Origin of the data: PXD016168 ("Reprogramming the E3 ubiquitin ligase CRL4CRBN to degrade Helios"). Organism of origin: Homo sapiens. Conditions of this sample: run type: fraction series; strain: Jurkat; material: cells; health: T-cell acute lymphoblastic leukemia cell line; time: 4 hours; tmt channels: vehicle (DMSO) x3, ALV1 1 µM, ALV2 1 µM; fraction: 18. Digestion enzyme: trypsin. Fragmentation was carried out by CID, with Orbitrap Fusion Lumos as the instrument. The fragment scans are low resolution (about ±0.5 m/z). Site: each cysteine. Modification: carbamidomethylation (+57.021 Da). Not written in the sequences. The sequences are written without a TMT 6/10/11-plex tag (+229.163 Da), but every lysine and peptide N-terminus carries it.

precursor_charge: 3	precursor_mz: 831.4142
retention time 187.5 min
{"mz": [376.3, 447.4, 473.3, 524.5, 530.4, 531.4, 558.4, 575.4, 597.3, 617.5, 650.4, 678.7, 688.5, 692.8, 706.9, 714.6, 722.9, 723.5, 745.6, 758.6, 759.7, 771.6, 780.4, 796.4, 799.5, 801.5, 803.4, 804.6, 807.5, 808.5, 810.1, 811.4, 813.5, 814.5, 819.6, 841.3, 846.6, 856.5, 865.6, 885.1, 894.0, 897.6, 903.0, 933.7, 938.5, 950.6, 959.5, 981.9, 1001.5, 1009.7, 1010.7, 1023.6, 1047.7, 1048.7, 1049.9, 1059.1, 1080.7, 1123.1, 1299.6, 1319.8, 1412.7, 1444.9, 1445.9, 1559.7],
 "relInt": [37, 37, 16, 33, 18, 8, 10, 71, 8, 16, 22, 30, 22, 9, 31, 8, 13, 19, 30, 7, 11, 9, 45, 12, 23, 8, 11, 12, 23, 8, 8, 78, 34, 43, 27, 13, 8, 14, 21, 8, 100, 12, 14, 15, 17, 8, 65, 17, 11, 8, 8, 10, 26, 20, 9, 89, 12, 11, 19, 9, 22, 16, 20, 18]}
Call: SIFDDDM(ox)DDIFSTGIQAK 99%
Monoisotopic mass: 2491.2194 Da | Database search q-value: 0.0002 | Protein: WASH complex subunit 2C (WASHC2C, Q9Y4E1) | Protein's organism: Homo sapiens
Ions assigned: b14-H2O²⁺ (894.0); b17²⁺ (1059.1); y3 (575.4); b15²⁺ (959.5); b11²⁺ (780.4); y2 (447.4); y1 (376.3); b10²⁺ (706.9); y5 (745.6); b5 (807.5); y4 (688.5); b9²⁺ (650.4); b10 (1412.7); b13-H2O²⁺ (865.6); b9 (1299.6); b11 (1559.7); y7 (933.7); b14²⁺ (903.0); y8 (1080.7); y3-NH3 (558.4); b11-H2O²⁺ (771.6); y6 (846.6); y9²⁺ (597.3); b5 isotope (808.5)